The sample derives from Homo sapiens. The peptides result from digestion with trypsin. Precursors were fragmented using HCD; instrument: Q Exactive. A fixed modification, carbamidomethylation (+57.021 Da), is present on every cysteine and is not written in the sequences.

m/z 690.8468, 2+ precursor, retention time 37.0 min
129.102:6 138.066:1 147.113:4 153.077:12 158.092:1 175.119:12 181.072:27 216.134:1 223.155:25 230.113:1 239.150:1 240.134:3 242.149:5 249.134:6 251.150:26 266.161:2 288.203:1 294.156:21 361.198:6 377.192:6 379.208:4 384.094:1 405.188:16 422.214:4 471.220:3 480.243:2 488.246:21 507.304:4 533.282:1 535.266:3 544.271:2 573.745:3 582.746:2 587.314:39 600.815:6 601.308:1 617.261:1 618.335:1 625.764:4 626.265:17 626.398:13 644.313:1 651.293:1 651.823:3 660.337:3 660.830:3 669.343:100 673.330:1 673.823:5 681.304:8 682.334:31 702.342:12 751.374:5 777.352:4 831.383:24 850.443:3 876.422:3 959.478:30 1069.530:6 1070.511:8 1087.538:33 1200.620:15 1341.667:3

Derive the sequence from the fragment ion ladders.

Precursor m/z 690.8468 at 2+ works out to 1379.679 Da neutral mass.

y series, reading in from the C-terminus, initial value water plus a proton (19.018):
y1 175.119: +156.101 = R
y ion 488.246: +313.127 = a gap (residues unknown)
y ion 587.314: +99.068 = V
y ion 702.342: +115.028 = D
y ion 831.383: +129.041 = E
y ion 959.478: +128.095 = K
y ion 1087.538: +128.060 = Q
y ion 1200.620: +113.082 = L/I
Last y ion to MH+: 180.07 = H with the terminal +43.01

Here is the b series, read from the N-terminus and starting from a proton (1.007):
b1 181.072: +180.065 = H with the terminal +43.01
b2 294.156: +113.084 = L/I
b3 422.214: +128.058 = Q

Result: [Carbamyl]-HLQKEDV{313.127}R, incomplete where a mass is shown. I and L are not distinguished.

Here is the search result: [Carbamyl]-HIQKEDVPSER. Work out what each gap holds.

313.127 = PSE (calculated 313.127)
Its calculated mass is 1379.679 Da, and the precursor gives 1379.679.

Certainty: 85%
Matched peaks: a1 153.077 | y1-NH3 158.092 | y1 175.119 | b1 181.072 | int. IQ 242.149 | a2 266.161 | b2 294.156 | b3-NH3 405.188 | b3 422.214 | y4-NH3 471.220 | y8(2+) 480.243 | y4 488.246 | b4-NH3 533.282 | y9-H2O(2+) 535.266 | y9(2+) 544.271 | y5 587.314 | y10(2+) 600.815 | precursor-NH3(2+) 682.334 | y6 702.342 | b6-NH3 777.352 | y7 831.383 | b7-NH3 876.422 | y8 959.478 | y9-H2O 1069.530 | y9-NH3 1070.511 | y9 1087.538 | y10 1200.620